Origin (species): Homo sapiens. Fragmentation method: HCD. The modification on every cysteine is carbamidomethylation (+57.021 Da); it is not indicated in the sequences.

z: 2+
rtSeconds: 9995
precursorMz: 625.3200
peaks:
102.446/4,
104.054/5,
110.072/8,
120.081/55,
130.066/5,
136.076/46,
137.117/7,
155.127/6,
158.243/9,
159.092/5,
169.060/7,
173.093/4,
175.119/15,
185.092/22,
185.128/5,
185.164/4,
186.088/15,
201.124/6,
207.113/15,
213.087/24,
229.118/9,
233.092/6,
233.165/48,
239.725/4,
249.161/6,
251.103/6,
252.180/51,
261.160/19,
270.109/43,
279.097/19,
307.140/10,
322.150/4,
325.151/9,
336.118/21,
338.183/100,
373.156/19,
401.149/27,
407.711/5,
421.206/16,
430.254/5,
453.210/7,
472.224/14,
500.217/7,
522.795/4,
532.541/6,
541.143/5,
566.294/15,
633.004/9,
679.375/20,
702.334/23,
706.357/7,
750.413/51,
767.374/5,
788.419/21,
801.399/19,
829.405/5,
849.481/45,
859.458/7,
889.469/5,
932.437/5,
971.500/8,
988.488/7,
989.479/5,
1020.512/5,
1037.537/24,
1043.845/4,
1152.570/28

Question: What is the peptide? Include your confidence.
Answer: PDGMVALLDYR
How sure: 99%

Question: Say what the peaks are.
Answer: 338.183: y2; 750.413: y6; 136.076: Imm-Y; 849.481: y7; 270.109: b3; 1152.570: y10; 401.149: b4; 213.087: b2; 1037.537: y9; 185.092: a2; 679.375: y5; 279.097: internal DY; 373.156: a4; 175.119: y1; 566.294: y4; 472.224: a5; 229.118: internal LD; 453.210: y3; 500.217: b5; 201.124: internal LD-CO; 251.103: internal DY-CO; 104.054: Imm-M; 1020.512: y9-NH3; 185.128: internal AL

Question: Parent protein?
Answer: Translationally-controlled tumor protein (TPT1, P13693), residues 142 to 152.

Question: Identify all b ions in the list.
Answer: b2, b3, b4 and b5.